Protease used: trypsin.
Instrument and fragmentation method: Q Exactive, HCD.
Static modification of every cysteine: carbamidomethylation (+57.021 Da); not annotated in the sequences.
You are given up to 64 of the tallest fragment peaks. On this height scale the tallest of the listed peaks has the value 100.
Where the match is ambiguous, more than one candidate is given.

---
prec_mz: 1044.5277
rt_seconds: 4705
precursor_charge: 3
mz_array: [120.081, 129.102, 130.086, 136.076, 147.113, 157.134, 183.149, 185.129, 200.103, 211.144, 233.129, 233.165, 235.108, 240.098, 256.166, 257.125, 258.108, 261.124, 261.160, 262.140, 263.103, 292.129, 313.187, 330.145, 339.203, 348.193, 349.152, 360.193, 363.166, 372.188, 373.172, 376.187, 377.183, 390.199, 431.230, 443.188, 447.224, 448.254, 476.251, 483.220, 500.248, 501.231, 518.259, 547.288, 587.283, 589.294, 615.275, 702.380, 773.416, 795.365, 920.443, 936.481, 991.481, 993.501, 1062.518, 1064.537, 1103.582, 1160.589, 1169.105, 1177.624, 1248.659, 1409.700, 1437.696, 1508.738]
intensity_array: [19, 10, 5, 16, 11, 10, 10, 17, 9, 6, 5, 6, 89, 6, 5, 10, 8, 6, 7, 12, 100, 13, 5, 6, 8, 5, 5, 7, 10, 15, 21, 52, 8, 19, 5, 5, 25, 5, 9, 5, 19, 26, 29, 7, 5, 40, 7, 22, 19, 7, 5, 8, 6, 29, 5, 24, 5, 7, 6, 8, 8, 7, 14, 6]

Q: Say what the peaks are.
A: 120.081 immonium F; 129.102 y1-H2O; 130.086 y1-NH3; 136.076 immonium Y; 147.113 y1; 157.134 internal LA-CO; 185.129 internal LA; 200.103 internal AQ; 233.129 internal PY-CO; 233.165 internal FL-CO; 235.108 a2; 256.166 internal LAA; 257.125 internal QQ; 261.124 internal PY; 261.160 internal FL; 262.140 y2; 263.103 b2; 292.129 internal AGY; 313.187 internal LAQ; 348.193 a3; 349.152 internal ANY; 363.166 internal AGYA; 372.188 y3-H2O; 373.172 y3-NH3; 376.187 b3; 390.199 y3; 443.188 internal AQQD; 447.224 b4; 500.248 b5-H2O; 501.231 y4-NH3; 518.259 b5; 589.294 y5; 615.275 b6-NH3; 702.380 y6; 773.416 y7; 795.365 b7; 936.481 y8; 993.501 y9; 1064.537 y10; 1103.582 y20++; 1160.589 y11-NH3; 1169.105 y21++; 1177.624 y11; 1248.659 y12; 1409.700 a12; 1437.696 b12

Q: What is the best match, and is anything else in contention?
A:
* DFLAANYMNLQRPYSVAIAGYALAQQDK (99%)

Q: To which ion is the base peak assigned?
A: m/z 263.103 is identified as b2, representing the first 2 residues (DF), charge 1+.

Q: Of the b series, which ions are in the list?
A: b2, b3, b4, b5, b7 and b12.

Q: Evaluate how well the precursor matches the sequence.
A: Referenced to the computed m/z of 1044.5255, the error is +2.1 ppm.